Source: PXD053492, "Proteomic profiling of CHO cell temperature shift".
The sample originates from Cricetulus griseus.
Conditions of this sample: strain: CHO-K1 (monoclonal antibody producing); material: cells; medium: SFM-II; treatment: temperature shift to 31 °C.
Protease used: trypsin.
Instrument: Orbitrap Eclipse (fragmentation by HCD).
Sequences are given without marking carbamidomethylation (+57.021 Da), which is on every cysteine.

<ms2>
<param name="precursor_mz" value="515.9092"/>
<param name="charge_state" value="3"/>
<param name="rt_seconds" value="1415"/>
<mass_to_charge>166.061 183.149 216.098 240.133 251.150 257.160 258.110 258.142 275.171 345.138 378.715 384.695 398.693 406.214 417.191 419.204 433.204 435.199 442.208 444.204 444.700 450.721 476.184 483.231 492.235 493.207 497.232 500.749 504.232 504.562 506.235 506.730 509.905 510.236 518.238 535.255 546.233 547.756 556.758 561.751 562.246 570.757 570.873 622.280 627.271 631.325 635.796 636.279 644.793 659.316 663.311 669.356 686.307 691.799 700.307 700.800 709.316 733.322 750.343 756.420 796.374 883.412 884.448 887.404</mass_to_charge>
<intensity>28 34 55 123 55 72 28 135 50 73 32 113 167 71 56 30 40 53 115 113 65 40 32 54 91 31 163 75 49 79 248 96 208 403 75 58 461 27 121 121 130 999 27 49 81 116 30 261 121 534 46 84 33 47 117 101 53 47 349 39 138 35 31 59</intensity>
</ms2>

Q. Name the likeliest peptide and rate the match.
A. RMEELHSQEMQK (99%)

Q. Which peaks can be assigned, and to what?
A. 275.171: y(2), 406.214: y(3), 535.255: y(4), 663.311: y(5), 750.343: y(6), 887.404: y(7), 444.204: y(7)^2+, 500.749: y(8)^2+, 417.191: b(3), 546.233: b(4), 659.316: b(5), 796.374: b(6), 398.693: b(6)^2+, 883.412: b(7), 442.208: b(7)^2+, 506.235: b(8)^2+, 570.757: b(9)^2+, 636.279: b(10)^2+, 700.307: b(11)^2+, 257.160: y(2)-18, 258.142: y(2)-17, 733.322: y(6)-17, 435.199: y(7)-18^2+, 492.235: y(8)-17^2+, 556.758: y(9)-17^2+, 686.307: y(11)-18^2+, 433.204: b(7)-18^2+, 497.232: b(8)-18^2+, 561.751: b(9)-18^2+, 562.246: b(9)-17^2+, 627.271: b(10)-18^2+, 691.799: b(11)-17^2+, 518.238: a(4), 631.325: a(5), 509.905: prec-18^3+, 510.236: prec-17^3+, 216.098: int(SQ), 251.150: int(LH), 258.110: int(QE), 345.138: int(SQE), 476.184: int(SQEM)

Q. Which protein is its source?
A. Splicing factor proline/glutamine rich (polypyrimidine tract binding protein associated) (Sfpq, A0A8C2LX33), residues 544 to 555; number of other genes with the same peptide: 1.